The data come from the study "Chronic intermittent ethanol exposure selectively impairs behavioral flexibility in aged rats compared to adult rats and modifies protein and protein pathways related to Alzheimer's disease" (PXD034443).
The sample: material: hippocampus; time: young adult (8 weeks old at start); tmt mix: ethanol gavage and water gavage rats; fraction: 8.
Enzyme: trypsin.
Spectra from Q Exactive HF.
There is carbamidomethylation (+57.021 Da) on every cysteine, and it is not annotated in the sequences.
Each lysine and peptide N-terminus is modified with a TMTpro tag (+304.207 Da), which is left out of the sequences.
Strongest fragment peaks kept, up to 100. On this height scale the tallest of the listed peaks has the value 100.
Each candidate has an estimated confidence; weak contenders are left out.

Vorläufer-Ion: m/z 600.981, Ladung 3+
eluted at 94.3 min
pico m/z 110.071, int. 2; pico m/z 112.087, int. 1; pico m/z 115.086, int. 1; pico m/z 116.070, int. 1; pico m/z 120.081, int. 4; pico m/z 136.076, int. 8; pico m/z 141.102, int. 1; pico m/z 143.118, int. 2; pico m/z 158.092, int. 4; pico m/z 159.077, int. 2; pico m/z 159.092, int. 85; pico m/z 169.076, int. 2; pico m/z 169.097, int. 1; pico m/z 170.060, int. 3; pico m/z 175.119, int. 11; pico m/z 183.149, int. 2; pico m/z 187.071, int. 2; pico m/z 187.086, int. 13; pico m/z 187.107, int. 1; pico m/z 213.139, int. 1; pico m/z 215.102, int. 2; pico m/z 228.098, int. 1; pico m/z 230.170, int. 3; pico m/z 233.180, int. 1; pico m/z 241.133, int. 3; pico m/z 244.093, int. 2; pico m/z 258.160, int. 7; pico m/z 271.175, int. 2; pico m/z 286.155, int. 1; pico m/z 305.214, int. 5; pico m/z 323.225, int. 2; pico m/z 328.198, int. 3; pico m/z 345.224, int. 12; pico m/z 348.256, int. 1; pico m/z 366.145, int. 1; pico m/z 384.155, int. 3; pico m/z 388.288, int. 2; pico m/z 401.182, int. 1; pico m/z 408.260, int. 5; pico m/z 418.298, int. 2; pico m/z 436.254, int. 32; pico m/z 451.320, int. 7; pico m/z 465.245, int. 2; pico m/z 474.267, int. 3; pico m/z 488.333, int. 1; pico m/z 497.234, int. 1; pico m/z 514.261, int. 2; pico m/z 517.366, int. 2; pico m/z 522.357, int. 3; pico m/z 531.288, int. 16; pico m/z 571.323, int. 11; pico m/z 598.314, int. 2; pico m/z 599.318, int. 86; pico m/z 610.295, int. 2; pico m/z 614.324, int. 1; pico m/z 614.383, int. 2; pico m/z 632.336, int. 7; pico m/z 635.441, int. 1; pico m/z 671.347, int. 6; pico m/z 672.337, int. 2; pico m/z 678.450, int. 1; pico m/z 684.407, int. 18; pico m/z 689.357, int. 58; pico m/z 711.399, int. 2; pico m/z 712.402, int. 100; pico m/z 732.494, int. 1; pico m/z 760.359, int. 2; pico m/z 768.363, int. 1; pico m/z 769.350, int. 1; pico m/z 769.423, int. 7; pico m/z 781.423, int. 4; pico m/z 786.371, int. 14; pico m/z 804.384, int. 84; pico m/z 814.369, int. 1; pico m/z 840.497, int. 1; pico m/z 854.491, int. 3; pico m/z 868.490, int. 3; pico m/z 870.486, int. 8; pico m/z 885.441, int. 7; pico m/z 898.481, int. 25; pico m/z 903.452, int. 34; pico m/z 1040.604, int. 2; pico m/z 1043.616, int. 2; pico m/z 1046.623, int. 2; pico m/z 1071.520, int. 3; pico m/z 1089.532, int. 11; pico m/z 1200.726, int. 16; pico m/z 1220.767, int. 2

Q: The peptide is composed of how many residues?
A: It contains 13 residues.

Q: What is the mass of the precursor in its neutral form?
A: 1799.921 Da, where the mass equals 3 times (m/z − 1.00728).

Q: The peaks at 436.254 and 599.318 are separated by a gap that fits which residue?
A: The difference is 163.064, which corresponds to tyrosine (Y), residue mass 163.063.

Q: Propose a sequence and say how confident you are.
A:
- MYIWVDGTGEGLR (prob. 99%)

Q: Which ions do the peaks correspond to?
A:
* 712.40 = b3
* 599.32 = b2
* 159.09 = immonium W
* 804.38 = y8
* 689.36 = y7
* 903.45 = y9
* 436.25 = b1
* 898.48 = b4
* 684.41 = a3
* 531.29 = y5
* 786.37 = y8-H2O
* 345.22 = y3
* 175.12 = y1
* 571.32 = a2
* 1089.53 = y10
* 136.08 = immonium Y
* 870.49 = a4
* 632.34 = y6
* 258.16 = WV-CO internal
* 885.44 = y9-H2O
* 671.35 = y7-H2O
* 408.26 = a1
* 305.21 = whole tag
* 158.09 = y1-NH3
* 474.27 = y4
* 1071.52 = y10-H2O
* 328.20 = y3-NH3
* 672.34 = y7-NH3
* 514.26 = y5-NH3
* 187.07 = GE internal
* 159.08 = GT internal
* 244.09 = GEG internal
* 271.18 = y2-NH3
* 215.10 = VD internal
* 187.11 = VD-CO internal
* 614.32 = y6-H2O
* 112.09 = immonium R-NH3
* 401.18 = WVD internal
* 286.16 = WV internal